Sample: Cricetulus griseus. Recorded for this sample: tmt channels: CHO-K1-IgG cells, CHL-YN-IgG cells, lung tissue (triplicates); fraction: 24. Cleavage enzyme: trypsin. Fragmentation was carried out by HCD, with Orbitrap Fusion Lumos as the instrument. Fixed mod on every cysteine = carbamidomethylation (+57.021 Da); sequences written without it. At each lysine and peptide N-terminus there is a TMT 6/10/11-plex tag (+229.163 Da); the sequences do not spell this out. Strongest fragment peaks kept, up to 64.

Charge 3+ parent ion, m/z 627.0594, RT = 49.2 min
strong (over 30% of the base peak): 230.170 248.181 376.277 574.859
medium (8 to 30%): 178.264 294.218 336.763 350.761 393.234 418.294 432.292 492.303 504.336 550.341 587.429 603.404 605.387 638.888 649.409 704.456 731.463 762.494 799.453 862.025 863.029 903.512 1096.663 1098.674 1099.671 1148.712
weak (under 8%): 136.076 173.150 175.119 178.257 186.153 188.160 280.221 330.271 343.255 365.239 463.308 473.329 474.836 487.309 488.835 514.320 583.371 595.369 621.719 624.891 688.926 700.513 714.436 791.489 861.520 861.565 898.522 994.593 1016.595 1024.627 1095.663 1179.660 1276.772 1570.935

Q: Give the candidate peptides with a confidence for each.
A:
* KIYIGDQVQK	99%

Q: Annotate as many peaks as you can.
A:
mz,ion
376.277,y1
504.336,y2
603.404,y3
731.463,y4
903.512,y6
1016.595,y7
1179.660,y8
587.429,b1
294.218,b1++
700.513,b2
350.761,b2++
432.292,b3++
488.835,b4++
1148.712,b6
574.859,b6++
1276.772,b7
638.888,b7++
487.309,y2-NH3
714.436,y4-NH3
136.076,Y immonium
230.170,tag ion

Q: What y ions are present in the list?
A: y1, y2, y3, y4, y6, y7 and y8.

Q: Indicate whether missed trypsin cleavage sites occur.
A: The count is 1, after K1.

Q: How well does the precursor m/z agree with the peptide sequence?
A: m/z (calc) = 627.0588; error = +0.9 ppm.